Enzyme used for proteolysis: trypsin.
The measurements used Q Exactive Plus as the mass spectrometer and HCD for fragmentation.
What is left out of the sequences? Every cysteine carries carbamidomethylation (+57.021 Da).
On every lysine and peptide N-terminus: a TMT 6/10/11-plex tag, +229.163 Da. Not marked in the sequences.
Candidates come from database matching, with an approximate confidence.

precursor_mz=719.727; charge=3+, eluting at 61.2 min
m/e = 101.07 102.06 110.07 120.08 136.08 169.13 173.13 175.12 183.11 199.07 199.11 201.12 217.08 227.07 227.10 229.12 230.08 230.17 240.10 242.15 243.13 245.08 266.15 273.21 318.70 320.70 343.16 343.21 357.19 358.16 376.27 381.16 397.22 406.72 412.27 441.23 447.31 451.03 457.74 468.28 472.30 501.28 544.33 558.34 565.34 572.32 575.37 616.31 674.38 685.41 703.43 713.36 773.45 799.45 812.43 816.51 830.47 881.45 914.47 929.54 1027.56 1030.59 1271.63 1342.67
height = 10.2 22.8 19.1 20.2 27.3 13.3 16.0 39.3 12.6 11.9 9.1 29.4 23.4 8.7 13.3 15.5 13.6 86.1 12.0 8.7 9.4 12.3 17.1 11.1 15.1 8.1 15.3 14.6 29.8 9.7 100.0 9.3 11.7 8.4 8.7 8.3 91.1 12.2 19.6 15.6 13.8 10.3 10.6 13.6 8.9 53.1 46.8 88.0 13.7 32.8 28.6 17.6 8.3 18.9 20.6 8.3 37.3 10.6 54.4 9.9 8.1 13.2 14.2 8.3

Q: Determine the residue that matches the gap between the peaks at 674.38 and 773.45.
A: gap=99.07; residue=valine (V); residue mass=99.07

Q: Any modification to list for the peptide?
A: No, there is none to report.

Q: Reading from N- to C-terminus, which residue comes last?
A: Arginine, R.

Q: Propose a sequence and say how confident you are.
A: AAEDPVSEVTVGVSVLAER, 90%

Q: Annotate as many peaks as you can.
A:
175.12	y1
674.38	y6
773.45	y7
830.47	y8
929.54	y9
1030.59	y10
501.28	b3
616.31	b4
713.36	b5
812.43	b6
357.19	y3-H2O
881.45	b7-H2O
273.21	a1
102.06	immonium E
230.17	cleaved tag

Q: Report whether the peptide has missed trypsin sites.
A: No, none.